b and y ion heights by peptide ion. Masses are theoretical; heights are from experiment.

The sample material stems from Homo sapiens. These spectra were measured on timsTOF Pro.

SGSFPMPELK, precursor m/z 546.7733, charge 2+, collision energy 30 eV
> 232.093: 30 <b3>
> 260.197: 8 <y2>
> 476.214: 23 <b5>
> 486.292: 35 <y4>
> 607.254: 13 <b6>
> 617.333: 20 <y5>
> 704.307: 22 <b7>
> 714.385: 100 <y6>
> 861.454: 9 <y7>
> 948.486: 9 <y8>

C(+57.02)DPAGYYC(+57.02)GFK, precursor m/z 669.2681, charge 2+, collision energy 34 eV
> 276.065: 57 <b2>
> 294.181: 23 <y2>
> 351.203: 61 <y3>
> 373.118: 34 <b3>
> 444.155: 9 <b4>
> 501.176: 41 <b5>
> 511.233: 45 <y4>
> 664.240: 14 <b6>
> 674.297: 64 <y5>
> 827.303: 40 <b7>
> 837.360: 40 <y6>
> 894.381: 85 <y7>
> 965.419: 100 <y8>
> 1062.471: 44 <y9>
> 1177.498: 34 <y10>

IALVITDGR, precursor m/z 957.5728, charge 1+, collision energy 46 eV
> 232.140: 100 <y2>
> 298.213: 74 <b3>
> 397.281: 58 <b4>
> 448.215: 74 <y4>
> 510.365: 28 <b5>
> 783.461: 58 <b8>

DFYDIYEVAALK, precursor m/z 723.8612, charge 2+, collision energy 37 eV
> 426.166: 53 <b3>
> 501.340: 100 <y5>
> 541.193: 56 <b4>
> 630.382: 60 <y6>
> 793.445: 31 <y7>
> 817.340: 70 <b6>
> 906.529: 66 <y8>
> 1021.556: 23 <y9>
> 1184.620: 58 <y10>

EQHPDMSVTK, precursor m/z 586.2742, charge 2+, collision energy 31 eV
> 258.108: 43 <b2>
> 395.167: 62 <b3>
> 434.261: 25 <y4>
> 565.301: 35 <y5>
> 607.247: 19 <b5>
> 680.328: 23 <y6>
> 738.288: 3 <b6>
> 777.381: 100 <y7>
> 825.320: 16 <b7>
> 914.440: 89 <y8>
> 924.388: 19 <b8>
> 1025.436: 16 <b9>

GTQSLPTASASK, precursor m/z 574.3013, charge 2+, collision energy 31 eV
> 392.214: 60 <y4>
> 463.251: 66 <y5>
> 661.352: 81 <y7>
> 756.389: 42 <b8>
> 774.436: 23 <y8>
> 861.468: 100 <y9>
> 989.526: 26 <y10>

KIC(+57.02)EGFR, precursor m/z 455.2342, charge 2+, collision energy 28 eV
> 322.187: 36 <y2>
> 379.209: 63 <y3>
> 508.251: 44 <y4>
> 588.281: 36 <b5>
> 668.282: 100 <y5>
> 781.366: 35 <y6>

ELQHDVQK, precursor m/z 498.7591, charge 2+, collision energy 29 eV
> 374.240: 39 <y3>
> 489.267: 86 <y4>
> 508.251: 14 <b4>
> 623.278: 94 <b5>
> 626.326: 100 <y5>
> 722.347: 46 <b6>
> 754.384: 52 <y6>
> 850.405: 43 <b7>
> 867.468: 31 <y7>

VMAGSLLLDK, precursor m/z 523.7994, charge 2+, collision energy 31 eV
> 231.116: 90 <b2>
> 262.140: 45 <y2>
> 375.224: 100 <y3>
> 488.308: 44 <y4>
> 601.392: 32 <y5>
> 688.424: 36 <y6>
> 745.445: 97 <y7>
> 816.483: 80 <y8>
> 947.523: 58 <y9>

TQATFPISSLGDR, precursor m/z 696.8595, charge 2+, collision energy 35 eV
> 230.114: 29 <b2>
> 290.146: 51 <y2>
> 301.151: 32 <b3>
> 402.198: 17 <b4>
> 460.251: 30 <y4>
> 547.283: 29 <y5>
> 549.267: 31 <b5>
> 634.315: 30 <y6>
> 747.400: 20 <y7>
> 844.452: 100 <y8>
> 846.436: 19 <b8>
> 991.521: 44 <y9>
> 1092.568: 27 <y10>
> 1163.605: 37 <y11>

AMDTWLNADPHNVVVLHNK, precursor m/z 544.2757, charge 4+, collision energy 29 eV
> 398.215: 80 <y3>
> 511.299: 49 <y4>
> 530.307: 78 <y9 2+>
> 578.833: 70 <y10 2+>
> 610.367: 31 <y5>
> 636.346: 46 <y11 2+>
> 671.865: 51 <y12 2+>
> 709.436: 56 <y6>
> 728.886: 100 <y13 2+>
> 785.428: 60 <y14 2+>
> 808.504: 49 <y7>
> 903.403: 18 <b8>
> 922.547: 35 <y8>
> 928.992: 73 <y16 2+>
> 986.505: 72 <y17 2+>
> 1059.606: 39 <y9>
> 1156.659: 87 <y10>
> 1271.686: 61 <y11>

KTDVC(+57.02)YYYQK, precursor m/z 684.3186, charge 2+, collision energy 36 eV
> 345.177: 61 <b3>
> 438.235: 63 <y3>
> 601.298: 70 <y4>
> 604.276: 8 <b5>
> 764.361: 66 <y5>
> 767.339: 100 <b6>
> 924.392: 54 <y6>
> 930.403: 75 <b7>
> 1023.460: 69 <y7>
> 1093.466: 83 <b8>
> 1138.487: 55 <y8>
> 1221.525: 46 <b9>